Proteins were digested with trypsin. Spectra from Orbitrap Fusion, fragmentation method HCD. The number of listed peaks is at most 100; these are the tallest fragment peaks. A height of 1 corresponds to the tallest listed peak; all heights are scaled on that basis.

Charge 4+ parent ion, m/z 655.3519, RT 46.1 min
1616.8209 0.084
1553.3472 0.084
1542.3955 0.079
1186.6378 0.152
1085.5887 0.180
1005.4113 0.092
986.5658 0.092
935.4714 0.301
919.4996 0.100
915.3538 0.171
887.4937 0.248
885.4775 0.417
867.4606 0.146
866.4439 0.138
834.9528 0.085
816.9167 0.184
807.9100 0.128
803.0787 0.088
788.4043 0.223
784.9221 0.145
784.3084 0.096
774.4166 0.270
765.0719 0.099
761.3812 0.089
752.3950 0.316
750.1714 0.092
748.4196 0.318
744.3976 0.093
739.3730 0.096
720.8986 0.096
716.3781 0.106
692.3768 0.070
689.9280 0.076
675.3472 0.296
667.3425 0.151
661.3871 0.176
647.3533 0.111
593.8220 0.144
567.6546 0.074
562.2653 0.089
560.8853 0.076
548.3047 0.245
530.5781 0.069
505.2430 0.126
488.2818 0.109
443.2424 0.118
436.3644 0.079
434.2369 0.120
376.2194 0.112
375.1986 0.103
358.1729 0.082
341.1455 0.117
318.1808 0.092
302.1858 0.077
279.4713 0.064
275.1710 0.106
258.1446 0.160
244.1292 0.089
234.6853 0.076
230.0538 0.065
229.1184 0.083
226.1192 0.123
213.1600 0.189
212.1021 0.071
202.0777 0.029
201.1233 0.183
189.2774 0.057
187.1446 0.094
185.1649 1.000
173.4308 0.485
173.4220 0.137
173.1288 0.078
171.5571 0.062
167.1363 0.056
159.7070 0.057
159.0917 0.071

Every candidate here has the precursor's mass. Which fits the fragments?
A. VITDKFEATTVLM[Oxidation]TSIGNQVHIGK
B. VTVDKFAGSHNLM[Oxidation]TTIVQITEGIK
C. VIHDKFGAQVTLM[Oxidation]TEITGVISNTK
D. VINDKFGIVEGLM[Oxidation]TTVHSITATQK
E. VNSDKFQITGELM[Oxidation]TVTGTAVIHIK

VINDKFGIVEGLM[Oxidation]TTVHSITATQK, choice D. The b and y ions that match come to 1 for A, 2 for B, 4 for C, 19 for D and 1 for E.

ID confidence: very strong, 99%
Marked peaks:
173.1288	internal TV-28
185.1649	a2
201.1233	internal TV
213.1600	b2
229.1184	internal VE
244.1292	internal DK
258.1446	y2-17
275.1710	y2
318.1808	internal FGI
358.1729	internal NDK
376.2194	y3
434.2369	y8-18^2+
443.2424	y8^2+
505.2430	internal NDKF
548.3047	y5
593.8220	y11^2+
661.3871	y6
667.3425	y12^2+
748.4196	y7
752.3950	y14^2+
774.4166	b7
784.9221	y15-64^2+
807.9100	y15-18^2+
816.9167	y15^2+
866.4439	y16^2+
867.4606	b16^2+
885.4775	y8
887.4937	b8
986.5658	b9
1085.5887	y10
1186.6378	y11
1616.8209	b15-18